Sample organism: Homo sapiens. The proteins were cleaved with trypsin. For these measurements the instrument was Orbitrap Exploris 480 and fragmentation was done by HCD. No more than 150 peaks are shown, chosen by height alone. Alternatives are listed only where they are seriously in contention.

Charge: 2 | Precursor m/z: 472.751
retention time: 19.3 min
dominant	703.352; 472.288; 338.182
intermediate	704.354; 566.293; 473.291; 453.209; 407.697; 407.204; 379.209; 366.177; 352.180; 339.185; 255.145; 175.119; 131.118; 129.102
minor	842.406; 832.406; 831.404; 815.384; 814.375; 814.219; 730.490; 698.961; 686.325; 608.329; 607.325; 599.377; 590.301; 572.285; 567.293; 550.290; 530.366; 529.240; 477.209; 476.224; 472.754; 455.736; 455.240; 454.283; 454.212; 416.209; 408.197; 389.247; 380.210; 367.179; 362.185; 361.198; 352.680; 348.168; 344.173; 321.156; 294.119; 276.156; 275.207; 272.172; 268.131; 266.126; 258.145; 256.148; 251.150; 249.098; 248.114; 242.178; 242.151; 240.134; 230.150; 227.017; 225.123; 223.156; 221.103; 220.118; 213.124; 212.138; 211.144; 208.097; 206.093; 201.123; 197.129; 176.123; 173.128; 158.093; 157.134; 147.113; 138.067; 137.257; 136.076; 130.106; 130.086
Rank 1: LQHIDYR - 99%
Modified residues: none | Bond coverage: 6 of 6 | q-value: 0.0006 | Residues whose order the peaks leave open: none
Annotated peaks: y1 175.119 | y2 338.182 | y3 453.209 | y4 566.293 | y5 703.352 | y5++ 352.180 | y6 831.404 | y6++ 416.209 | b2 242.151 | b3 379.209 | b5 607.325 | y1-NH3 158.093 | y2-NH3 321.156 | y5-NH3 686.325 | y6-H2O++ 407.204 | y6-NH3++ 407.697 | b2-NH3 225.123 | b3-H2O 361.198 | b3-NH3 362.185 | prec++ 472.754 | int HI-CO 223.156 | int HI 251.150 | int QH 266.126 | int HID 366.177 | int HIDY 529.240 | immonium Y 136.076 | y1 13C 176.123 | y2 13C 339.185 | y5++ 13C 352.680 | int HID 13C 367.179 | b3 13C 380.210 | y6-NH3++ 13C 408.197 | y3 13C 454.212 | y4 13C 567.293 | b5 13C 608.329 | y5 13C 704.354 | y6 13C 832.406